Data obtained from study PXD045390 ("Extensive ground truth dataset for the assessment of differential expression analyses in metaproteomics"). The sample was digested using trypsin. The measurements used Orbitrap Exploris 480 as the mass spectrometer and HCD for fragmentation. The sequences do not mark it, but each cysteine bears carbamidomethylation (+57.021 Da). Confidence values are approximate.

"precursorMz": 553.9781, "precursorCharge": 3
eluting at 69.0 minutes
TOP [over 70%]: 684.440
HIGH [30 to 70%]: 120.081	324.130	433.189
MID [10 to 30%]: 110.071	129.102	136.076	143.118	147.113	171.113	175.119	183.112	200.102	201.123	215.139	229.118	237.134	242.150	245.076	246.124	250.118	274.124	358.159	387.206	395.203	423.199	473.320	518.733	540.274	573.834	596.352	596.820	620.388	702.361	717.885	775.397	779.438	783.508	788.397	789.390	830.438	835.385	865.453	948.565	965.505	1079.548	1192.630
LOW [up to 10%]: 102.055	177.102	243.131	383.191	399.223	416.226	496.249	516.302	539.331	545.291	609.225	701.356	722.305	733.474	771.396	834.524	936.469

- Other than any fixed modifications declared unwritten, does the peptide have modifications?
  The answer is no.

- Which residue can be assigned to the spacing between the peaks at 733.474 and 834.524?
  The peaks are 101.050 apart, matching threonine (T) with residue mass 101.048.

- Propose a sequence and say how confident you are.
  #1 QAVTNPTNTLFAVKR, almost certain, 99%

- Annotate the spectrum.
  imm. F	120.08
y5	620.39
y10++	573.83
y1	175.12
y8	948.57
b2	200.10
y4	473.32
b5-H2O	496.25
y7	834.52
b4-NH3	383.19
y6	733.47
y9-H2O++	516.30
Another precursor seems to contribute: LDEILNGEAQGFTKK (3+), giving y1 147.11, b2 229.12, b3 358.16, y7 779.44, y9 965.51, y10 1079.55, y11 1192.63